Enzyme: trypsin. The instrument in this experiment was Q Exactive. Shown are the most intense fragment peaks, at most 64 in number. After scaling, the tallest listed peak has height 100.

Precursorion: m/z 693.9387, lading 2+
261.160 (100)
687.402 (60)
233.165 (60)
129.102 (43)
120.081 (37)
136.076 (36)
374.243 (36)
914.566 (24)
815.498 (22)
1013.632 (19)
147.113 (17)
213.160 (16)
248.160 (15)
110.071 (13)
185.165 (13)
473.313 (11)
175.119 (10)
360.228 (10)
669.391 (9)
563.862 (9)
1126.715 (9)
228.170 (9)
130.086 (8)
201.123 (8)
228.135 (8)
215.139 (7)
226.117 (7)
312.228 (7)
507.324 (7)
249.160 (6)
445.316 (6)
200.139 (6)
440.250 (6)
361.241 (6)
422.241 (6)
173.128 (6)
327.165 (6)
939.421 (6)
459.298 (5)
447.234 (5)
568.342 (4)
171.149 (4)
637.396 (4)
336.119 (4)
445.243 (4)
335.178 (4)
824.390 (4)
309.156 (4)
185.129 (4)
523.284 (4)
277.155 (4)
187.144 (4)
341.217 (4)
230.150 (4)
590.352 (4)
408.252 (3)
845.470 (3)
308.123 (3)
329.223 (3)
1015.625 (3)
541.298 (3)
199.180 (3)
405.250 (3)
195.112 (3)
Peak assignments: y1 +K at 147.113; y2 +T at 248.160; y3 +L at 361.241; y6 +GAT at 590.352; y7 +P at 687.402; y8 +K at 815.498; y8++ at 408.252; y9 +V at 914.566; y10 +V at 1013.632; y10++ at 507.324; y11 +I at 1126.715; y11++ at 563.862; y12++ +F at 637.396; b2 +LF at 261.160; b3 +I at 374.243; b4 +V at 473.313; y1-H2O at 129.102; y1-NH3 at 130.086; y2-H2O at 230.150; y7-H2O at 669.391; a2 at 233.165; a4 at 445.316; internal IV-CO at 185.165; internal TL-CO at 187.144; internal IV at 213.160; internal TL at 215.139; internal PGA at 226.117; internal VK at 228.170; internal IVV at 312.228; internal PGAT at 327.165; internal FIV at 360.228; internal PGATL at 440.250; internal FIVV at 459.298; internal PGATLT at 541.298; F immonium at 120.081
Rank 1: LFIVVKPGATLTK (secure, 99%)
Mods: none | Formula: C67H115N15O16 | Theoretical neutral mass: 1385.8646 Da | Precursor mass error: -1.3 ppm | Bonds covered: 10 of 12 | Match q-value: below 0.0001 | Residues whose order the peaks leave open: G8-T10